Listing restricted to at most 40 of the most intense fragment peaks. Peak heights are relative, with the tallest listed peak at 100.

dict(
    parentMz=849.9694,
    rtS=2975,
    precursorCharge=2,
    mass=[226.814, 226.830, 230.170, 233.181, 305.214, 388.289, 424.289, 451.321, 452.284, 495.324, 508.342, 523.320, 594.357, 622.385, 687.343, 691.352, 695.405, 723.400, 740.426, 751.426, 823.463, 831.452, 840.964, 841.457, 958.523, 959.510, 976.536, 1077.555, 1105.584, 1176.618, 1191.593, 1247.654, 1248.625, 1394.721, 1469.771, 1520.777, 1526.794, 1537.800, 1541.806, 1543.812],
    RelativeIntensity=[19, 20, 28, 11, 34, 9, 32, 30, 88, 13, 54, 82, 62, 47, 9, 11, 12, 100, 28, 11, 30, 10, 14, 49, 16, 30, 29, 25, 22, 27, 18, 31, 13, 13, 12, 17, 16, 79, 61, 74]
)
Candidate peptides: {"[TMTpro]-FAAEQPENGK[TMTpro]": "99%"}
Elemental formula: C63[13C]14H121N15[15N]4O23 | Calculated monoisotopic mass: 1697.9234 Da | Precursor error: +0.5 ppm | Explained intensity: 66% | Backbone bonds with an ion: 8 of 9 | Order taken from the database: Q5-P6
Fragment ions: b(4) = 723.40, b(1) = 452.28, b(2) = 523.32, b(3) = 594.36, y(2) = 508.34, precursor-NH3^2 = 841.46, y(3) = 622.39, cleaved tag = 305.21, a(1) = 424.29, y(9) = 1247.65, y(1) = 451.32, y(6)-NH3 = 959.51, y(6) = 976.54, y(8) = 1176.62, b(7) = 1077.56, y(7) = 1105.58, b(8) = 1191.59, y(6)-H2O = 958.52, precursor-H2O^2 = 840.96, a(2) = 495.32, b(9) = 1248.63, a(4) = 695.41, y(4) = 751.43, y(5)-NH3 = 831.45

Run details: Proteins were cut into peptides with trypsin. The data come from Orbitrap Fusion Lumos.